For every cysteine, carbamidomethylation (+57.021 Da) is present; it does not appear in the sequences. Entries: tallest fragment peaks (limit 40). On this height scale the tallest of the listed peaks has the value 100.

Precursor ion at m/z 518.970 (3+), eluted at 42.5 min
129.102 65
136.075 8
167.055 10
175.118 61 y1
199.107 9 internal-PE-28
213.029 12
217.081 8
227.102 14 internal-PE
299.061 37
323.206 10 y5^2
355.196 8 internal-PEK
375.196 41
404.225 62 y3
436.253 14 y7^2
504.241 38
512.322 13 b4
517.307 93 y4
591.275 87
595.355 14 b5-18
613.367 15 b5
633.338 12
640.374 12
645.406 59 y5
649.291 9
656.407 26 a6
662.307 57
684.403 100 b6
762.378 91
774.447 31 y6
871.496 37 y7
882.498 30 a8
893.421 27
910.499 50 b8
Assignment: LRLETAPEKLTQR 99%
Modifications: none
Molecular formula: C67H119N21O21
Matched intensity: 56%
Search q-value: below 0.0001
Neutral mass: 1553.888 Da
Probable co-eluting peptide: LARYEEMASEAER [z=3] - y3 375.196, y4 504.241, y5 591.275, b5 633.338, y6 662.307, b6 762.378, b7 893.421

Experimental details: The origin of the sample is Microbacterium sp. Sample details: strain: Viu2A. Proteins were cut into peptides with trypsin. Acquired on Q Exactive HF.